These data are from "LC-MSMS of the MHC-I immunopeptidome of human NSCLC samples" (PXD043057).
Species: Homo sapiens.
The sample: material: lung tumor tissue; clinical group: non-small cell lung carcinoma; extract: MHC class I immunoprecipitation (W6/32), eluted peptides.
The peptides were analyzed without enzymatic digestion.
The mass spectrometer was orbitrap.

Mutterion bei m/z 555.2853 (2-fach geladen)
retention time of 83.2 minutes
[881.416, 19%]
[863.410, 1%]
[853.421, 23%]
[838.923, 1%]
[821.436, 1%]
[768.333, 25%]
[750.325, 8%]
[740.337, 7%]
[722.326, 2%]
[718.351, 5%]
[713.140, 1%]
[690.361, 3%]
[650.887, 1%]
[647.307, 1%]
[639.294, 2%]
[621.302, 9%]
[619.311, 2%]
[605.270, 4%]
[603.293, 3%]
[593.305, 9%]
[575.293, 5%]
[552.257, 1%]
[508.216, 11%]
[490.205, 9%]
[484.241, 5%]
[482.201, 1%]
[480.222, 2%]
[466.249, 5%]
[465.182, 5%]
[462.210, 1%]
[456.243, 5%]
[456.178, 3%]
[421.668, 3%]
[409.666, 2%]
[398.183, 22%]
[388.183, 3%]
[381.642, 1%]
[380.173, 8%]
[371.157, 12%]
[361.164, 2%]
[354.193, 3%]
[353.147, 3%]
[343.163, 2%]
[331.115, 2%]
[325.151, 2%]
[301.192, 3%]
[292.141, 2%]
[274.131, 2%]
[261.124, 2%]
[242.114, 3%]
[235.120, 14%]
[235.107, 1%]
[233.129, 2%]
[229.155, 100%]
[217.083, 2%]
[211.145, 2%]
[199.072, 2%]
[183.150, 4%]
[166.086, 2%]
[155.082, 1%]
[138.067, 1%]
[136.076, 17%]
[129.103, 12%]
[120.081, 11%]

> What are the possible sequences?
YPHPGSELPL (99%)

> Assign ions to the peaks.
Y immonium (136.076); int PG (155.082); int SE-H2O (199.072); y2-H2O (211.145); int SE (217.083); y2 (229.155); a2 (233.129); int PH (235.120); int PGS (242.114); b2 (261.124); int HPG (292.141); int PGSE (371.157); b3-H2O (380.173); b3 (398.183); int PGSEL (484.241); b5 (552.257); int PHPGSE (605.270); b6 (639.294); a7 (740.337); b7-H2O (750.325); b7 (768.333); a8 (853.421); b8-H2O (863.410); b8 (881.416)

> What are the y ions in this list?
y2.